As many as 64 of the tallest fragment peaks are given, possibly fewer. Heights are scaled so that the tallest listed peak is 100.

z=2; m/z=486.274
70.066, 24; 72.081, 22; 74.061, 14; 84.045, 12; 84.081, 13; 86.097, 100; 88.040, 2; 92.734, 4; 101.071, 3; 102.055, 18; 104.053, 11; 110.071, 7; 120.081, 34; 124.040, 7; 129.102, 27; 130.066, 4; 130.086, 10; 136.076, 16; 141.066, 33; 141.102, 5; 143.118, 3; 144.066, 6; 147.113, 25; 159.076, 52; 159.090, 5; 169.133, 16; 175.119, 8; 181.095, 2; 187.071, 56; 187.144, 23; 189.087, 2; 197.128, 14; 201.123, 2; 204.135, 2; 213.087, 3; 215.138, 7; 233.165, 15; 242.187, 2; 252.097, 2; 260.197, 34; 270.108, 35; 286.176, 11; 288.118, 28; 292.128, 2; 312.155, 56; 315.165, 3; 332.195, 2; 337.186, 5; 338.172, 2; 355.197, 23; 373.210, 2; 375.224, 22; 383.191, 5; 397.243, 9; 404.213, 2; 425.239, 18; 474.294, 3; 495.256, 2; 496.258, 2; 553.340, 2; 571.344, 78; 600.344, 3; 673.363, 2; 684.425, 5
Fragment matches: 147.113: y1, 260.197: y2, 375.224: y3, 474.294: y4, 571.344: y5, 286.176: y5²⁺, 684.425: y6, 187.071: b2, 288.118: b3, 129.102: y1-H2O, 130.086: y1-NH3, 242.187: y2-H2O, 270.108: b3-H2O, 383.191: b4-H2O, 159.076: a2, 169.133: internal PV-CO, 187.144: internal TL-CO, 197.128: internal PV, 215.138: internal TL, 312.155: internal PVD, 425.239: internal LPVD, 70.066: imm P, 72.081: imm V, 74.061: imm T, 84.045: imm E-H2O, 84.081: imm K-NH3, 86.097: imm L/I, 88.040: imm D, 102.055: imm E
Putative peptide: GETLPVDLK (prob. 99%)
Modifications: none; Theoretical neutral mass: 970.5335 Da; Neutral mass: 970.533 Da

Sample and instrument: The proteins were cleaved with trypsin. Data were collected on Q Exactive.